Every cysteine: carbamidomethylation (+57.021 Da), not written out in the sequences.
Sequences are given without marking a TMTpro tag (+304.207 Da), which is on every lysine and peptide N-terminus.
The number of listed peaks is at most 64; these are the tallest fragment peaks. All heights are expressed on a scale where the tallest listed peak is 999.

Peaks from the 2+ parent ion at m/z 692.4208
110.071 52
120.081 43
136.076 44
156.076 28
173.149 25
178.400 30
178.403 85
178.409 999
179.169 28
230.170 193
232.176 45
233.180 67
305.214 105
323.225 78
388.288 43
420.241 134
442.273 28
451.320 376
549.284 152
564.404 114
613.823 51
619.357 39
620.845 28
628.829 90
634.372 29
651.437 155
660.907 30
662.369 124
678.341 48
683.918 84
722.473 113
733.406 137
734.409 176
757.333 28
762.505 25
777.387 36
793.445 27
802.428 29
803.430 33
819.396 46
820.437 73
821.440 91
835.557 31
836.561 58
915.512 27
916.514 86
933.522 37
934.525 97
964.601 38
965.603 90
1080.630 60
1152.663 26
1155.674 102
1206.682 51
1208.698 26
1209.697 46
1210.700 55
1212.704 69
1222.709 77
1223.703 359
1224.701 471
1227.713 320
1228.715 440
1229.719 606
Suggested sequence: DELASLK [confident, 99%]
Mods: only the fixed ones | Precursor mass error: +0.3 ppm | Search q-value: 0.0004 | Protein: Liprin-beta-1 (PPFIBP1, Q86W92) | Observed mass: 1382.827 Da
Fragment ions:
110.071 52 ?
120.081 43 ?
136.076 44 ?
156.076 28 ?
173.149 25 ?
178.400 30 ?
178.403 85 ?
178.409 999 ?
179.169 28 ?
230.170 193 ?
232.176 45 ?
233.180 67 ?
305.214 105 tag ion
323.225 78 ?
388.288 43 ?
420.241 134 b1
442.273 28 ?
451.320 376 y1
549.284 152 b2
564.404 114 y2
613.823 51 ?
619.357 39 ?
620.845 28 ?
628.829 90 ?
634.372 29 a3
651.437 155 y3
660.907 30 ?
662.369 124 b3
678.341 48 ?
683.918 84 ?
722.473 113 y4
733.406 137 b4
734.409 176 ?
757.333 28 ?
762.505 25 ?
777.387 36 ?
793.445 27 ?
802.428 29 b5-H2O
803.430 33 ?
819.396 46 ?
820.437 73 b5
821.440 91 ?
835.557 31 y5
836.561 58 ?
915.512 27 b6-H2O
916.514 86 ?
933.522 37 b6
934.525 97 ?
964.601 38 y6
965.603 90 ?
1080.630 60 ?
1152.663 26 ?
1155.674 102 ?
1206.682 51 ?
1208.698 26 ?
1209.697 46 ?
1210.700 55 ?
1212.704 69 ?
1222.709 77 ?
1223.703 359 ?
1224.701 471 ?
1227.713 320 ?
1228.715 440 ?
1229.719 606 ?

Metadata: The sample was sourced from Homo sapiens. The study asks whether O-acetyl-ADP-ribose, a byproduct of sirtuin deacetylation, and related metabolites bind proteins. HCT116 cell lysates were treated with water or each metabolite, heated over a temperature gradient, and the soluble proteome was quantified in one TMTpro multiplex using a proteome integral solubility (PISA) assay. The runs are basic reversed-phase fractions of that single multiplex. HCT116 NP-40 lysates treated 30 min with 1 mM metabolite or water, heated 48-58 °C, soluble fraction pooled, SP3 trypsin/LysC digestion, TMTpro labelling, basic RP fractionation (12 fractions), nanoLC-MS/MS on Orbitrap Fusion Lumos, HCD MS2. Sample conditions: strain: HCT116; material: cell lysate; extract: soluble fraction after 48-58 °C heat gradient; multiplexed treatments: water control, O-acetyl-ADP-ribose, ADP-ribose, nicotinamide, NAD, AMP (1 mM each). Digestion protease: trypsin. Setup: Orbitrap Fusion Lumos, HCD.